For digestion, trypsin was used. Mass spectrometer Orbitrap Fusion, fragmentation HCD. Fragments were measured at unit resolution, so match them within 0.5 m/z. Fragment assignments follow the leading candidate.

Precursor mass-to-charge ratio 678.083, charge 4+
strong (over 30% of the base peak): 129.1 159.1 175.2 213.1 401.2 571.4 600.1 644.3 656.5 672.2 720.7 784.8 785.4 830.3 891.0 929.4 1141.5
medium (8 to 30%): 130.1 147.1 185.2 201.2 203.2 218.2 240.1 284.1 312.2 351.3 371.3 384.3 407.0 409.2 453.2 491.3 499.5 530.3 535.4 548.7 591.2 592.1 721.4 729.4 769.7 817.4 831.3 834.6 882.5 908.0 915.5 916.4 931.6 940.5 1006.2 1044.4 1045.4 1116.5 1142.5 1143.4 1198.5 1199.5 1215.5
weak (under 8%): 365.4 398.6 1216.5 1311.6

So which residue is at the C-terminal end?
That is arginine (R).

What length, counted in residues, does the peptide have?
Number of residues: 22.

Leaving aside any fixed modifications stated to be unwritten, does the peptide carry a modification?
None to report.

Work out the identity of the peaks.
175.2	y1 +R
401.2	y3 +PE
201.2	y3²⁺
530.3	y4 +E
644.3	y5 +N
830.3	y6 +W
929.4	y7 +V
1044.4	y8 +D
1141.5	y9 +P
571.4	y9²⁺
785.4	b6
535.4	b9²⁺ +VNA
1198.5	b10 +E
600.1	b10²⁺
1311.6	b11 +L
656.5	b11²⁺
720.7	b12²⁺ +E
784.8	b13²⁺ +Q
891.0	b15²⁺ +PD
940.5	b16²⁺ +V
240.1	b2-H2O
931.6	b16-H2O²⁺
159.1	immonium W
831.3	y6 M+1
1045.4	y8 M+1
1142.5	y9 M+1
1199.5	b10 M+1

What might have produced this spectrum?
KERLEEVNAELEQPDVWNEPER [99%]

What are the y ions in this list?
y1, y3, y4, y5, y6, y7, y8 and y9.